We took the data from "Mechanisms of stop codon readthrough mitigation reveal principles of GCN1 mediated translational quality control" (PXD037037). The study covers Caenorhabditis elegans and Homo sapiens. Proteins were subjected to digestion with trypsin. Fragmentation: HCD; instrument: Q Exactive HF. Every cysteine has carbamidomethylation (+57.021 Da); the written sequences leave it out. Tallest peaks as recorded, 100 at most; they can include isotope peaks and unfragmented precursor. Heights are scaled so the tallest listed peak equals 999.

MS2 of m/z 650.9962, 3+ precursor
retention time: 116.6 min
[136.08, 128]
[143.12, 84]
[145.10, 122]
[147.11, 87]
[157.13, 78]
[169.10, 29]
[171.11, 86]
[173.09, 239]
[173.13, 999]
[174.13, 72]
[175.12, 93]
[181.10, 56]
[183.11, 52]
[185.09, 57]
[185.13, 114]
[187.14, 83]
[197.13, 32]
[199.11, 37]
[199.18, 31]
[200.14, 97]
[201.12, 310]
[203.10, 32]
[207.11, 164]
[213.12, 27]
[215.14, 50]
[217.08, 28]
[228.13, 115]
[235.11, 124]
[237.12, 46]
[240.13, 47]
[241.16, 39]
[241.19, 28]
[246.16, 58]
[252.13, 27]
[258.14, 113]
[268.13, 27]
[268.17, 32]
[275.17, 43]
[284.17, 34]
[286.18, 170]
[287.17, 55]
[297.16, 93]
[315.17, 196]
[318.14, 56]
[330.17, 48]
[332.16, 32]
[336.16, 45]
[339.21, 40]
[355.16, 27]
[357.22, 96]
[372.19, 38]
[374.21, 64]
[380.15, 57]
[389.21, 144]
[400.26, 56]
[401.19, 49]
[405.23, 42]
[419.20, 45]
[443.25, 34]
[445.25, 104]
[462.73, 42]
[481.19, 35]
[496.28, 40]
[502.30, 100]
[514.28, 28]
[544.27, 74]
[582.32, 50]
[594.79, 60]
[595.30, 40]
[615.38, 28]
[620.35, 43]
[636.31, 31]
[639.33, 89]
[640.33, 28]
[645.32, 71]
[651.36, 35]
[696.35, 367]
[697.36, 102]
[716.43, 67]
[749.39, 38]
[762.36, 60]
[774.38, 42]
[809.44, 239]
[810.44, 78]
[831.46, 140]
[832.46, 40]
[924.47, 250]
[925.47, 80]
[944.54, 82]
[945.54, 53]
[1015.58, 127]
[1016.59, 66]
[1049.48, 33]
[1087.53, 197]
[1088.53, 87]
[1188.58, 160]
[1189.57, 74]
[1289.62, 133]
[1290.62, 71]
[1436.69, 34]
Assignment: SLGGISFTTYDLGGHAQAR
ID confidence: high
Modifications: none; Chemical formula: C85H131N25O28; Mass error: +3.7 ppm; Backbone bonds with an ion: 17 of 18; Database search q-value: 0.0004; From protein: Small COPII coat GTPase SAR1 (sar-1, Q23445); Location: 61-79
Peak identities: 136.08 [immonium Y], 143.12 [internal LG-CO], 171.11 [internal LG], 173.13 [a2], 174.13 [a2 13C], 175.12 [y1], 183.11 [b2-H2O], 185.09 [internal TT-H2O], 201.12 [b2], 203.10 [internal TT], 207.11 [internal SF-CO], 228.13 [internal LGG], 235.11 [internal SF], 240.13 [b3-H2O], 246.16 [y2], 258.14 [b3], 287.17 [a4], 297.16 [b4-H2O], 315.17 [b4], 318.14 [internal SFT-H2O], 336.16 [internal SFT], 374.21 [y3], 380.15 [internal TYD], 405.23 [y8++], 445.25 [y4], 462.73 [y9++], 481.19 [internal TTYD], 544.27 [y10++], 582.32 [y5], 594.79 [y11++], 595.30 [y11++ 13C], 636.31 [y12-H2O++], 639.33 [y6], 640.33 [y6 13C], 645.32 [y12++], 696.35 [y7], 697.36 [y7 13C], 762.36 [y14++], 809.44 [y8], 810.44 [y8 13C], 924.47 [y9], 925.47 [y9 13C], 1087.53 [y10], 1088.53 [y10 13C], 1188.58 [y11], 1189.57 [y11 13C], 1289.62 [y12], 1290.62 [y12 13C], 1436.69 [y13]